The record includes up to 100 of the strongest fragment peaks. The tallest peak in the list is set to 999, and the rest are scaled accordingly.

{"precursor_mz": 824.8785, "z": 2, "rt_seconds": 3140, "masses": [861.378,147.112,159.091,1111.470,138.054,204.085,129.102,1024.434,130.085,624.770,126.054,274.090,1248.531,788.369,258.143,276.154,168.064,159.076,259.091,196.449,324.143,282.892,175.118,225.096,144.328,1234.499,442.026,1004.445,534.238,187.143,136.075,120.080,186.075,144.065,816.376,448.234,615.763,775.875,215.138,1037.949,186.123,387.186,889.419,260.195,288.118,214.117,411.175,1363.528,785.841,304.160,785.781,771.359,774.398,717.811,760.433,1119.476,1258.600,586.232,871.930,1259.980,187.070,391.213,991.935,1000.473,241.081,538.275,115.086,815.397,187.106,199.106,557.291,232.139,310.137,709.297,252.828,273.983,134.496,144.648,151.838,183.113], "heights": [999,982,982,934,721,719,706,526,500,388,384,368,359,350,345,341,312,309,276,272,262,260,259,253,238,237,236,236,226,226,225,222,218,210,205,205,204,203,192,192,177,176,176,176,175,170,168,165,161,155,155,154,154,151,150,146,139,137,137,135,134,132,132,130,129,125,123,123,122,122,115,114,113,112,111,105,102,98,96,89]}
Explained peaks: y1 +K 147.112 | y2 +E 276.154 | y4 +EE 534.238 | y7 +PTE 861.378 | y8 +Y 1024.434 | y9 +S 1111.470 | y10 +H 1248.531 | y10++ 624.770 | y11++ +W 717.811 | b2 +LT 215.138 | b4 +WH 538.275 | b6 +SY 788.369 | y1-H2O 129.102 | y1-NH3 130.085 | y2-H2O 258.143 | y3-H2O 387.186 | y10-H2O++ 615.763 | y11-NH3++ 709.297 | a2 187.143 | int. PT 199.106 | int. HS 225.096 | int. EE-H2O 241.081 | int. EE 259.091 | int. WH 324.143 | int. WHS 411.175 | int. PTEEE 586.232 | imm. Y 136.075 | imm. W 159.091
Potential peptides: {"LTWHSYPTEEEEK": "99%"}
Formula: C74H105N17O26 | Monoisotopic mass: 1647.7417 Da | Mass error: +0.5 ppm | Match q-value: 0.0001 | Protein match: Chromobox 1 (cbx1a, A0A671TY86) | Observed mass: 1647.742 Da | Order not shown by the fragments: L1-T2, P7-E9

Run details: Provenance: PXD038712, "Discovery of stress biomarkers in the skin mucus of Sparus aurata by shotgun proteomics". Derived from Sparus aurata. Sample conditions: material: skin mucus; treatment: hypoxia. The digestion used trypsin. These spectra were measured on Q Exactive.